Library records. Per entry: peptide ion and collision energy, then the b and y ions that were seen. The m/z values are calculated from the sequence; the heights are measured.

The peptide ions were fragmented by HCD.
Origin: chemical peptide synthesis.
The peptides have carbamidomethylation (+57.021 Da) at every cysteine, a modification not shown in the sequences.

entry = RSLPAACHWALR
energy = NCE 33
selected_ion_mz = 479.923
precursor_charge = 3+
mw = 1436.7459
质荷比;相对强度;归属
175.12;25;y1
227.64;10;b4++
244.14;2;b2
263.16;2;b5++
273.16;1;y4++
288.20;7;y2
298.68;6;b6++
341.69;33;y5++
357.22;30;b3
359.24;43;y3
421.71;12;y6++
447.22;13;b8++
454.28;1;b4
457.23;4;y7++
492.75;2;y8++
525.31;40;b5
540.26;9;b9++
541.27;10;y9++
545.32;100;y4
575.78;9;b10++
596.35;49;b6
597.81;1;y10++
632.32;1;b11++
641.33;1;y11++
682.38;38;y5
756.38;40;b7
842.41;13;y6
893.44;7;b8
913.45;7;y7
984.48;3;y8
1081.54;3;y9
1281.65;1;y11
//

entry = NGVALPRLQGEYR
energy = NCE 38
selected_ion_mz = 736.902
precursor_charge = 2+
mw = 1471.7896
质荷比;相对强度;归属
136.07;16;immonium Y
172.07;46;b2
175.12;54;y1
271.14;59;b3
338.18;100;y2
342.18;40;b4
455.26;3;b5
467.22;4;y3
509.78;13;y8++
524.25;3;y4
566.32;4;y9++
601.84;20;y10++
651.37;3;y11++
652.30;3;y5
765.39;10;y6
1018.54;7;y8
1135.62;52;b11
1298.69;8;b12
//

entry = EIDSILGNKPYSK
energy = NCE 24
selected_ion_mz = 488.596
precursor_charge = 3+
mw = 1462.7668
质荷比;相对强度;归属
147.11;2;y1
234.14;1;y2
243.13;3;b2
247.63;1;y4++
311.68;1;y5++
368.70;2;y6++
397.21;25;y3
397.21;25;y7++
453.76;53;y8++
494.26;12;y4
510.30;20;y9++
553.81;36;y10++
611.33;100;y11++
622.36;1;y5
667.87;2;y12++
736.40;1;y6
793.42;9;y7
906.50;4;y8
//

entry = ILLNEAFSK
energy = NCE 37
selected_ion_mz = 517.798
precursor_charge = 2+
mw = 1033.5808
质荷比;相对强度;归属
147.11;17;y1
227.18;74;b2
234.14;50;y2
340.26;1;b3
381.21;63;y3
452.25;47;y4
581.29;29;y5
695.34;67;y6
808.42;100;y7
921.50;33;y8
//

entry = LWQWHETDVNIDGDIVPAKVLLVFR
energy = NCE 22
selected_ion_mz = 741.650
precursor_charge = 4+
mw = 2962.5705
质荷比;相对强度;归属
175.12;2;y1
300.17;20;b2
322.19;1;y2
421.26;1;y3
428.23;4;b3
440.71;2;b6++
491.23;1;b7++
521.84;9;y9++
534.34;2;y4
548.75;12;b8++
552.33;8;y15+++
571.38;6;y10++
590.35;7;y16+++
598.28;12;b9++
614.31;1;b4
623.37;3;y17+++
627.92;7;y11++
647.42;2;y5
655.30;45;b10++
685.43;5;y12++
711.84;19;b11++
713.94;35;y13++
746.49;1;y6
769.36;10;b12++
771.46;100;y14++
784.10;2;y21+++
828.00;24;y15++
846.12;7;y22+++
855.38;3;b14++
885.02;22;y16++
888.81;16;y23+++
934.55;2;y17++
950.84;4;y24+++
981.46;2;b7
992.07;2;y18++
1042.68;4;y9
1096.48;5;b8
1195.55;7;b9
1309.60;6;b10
//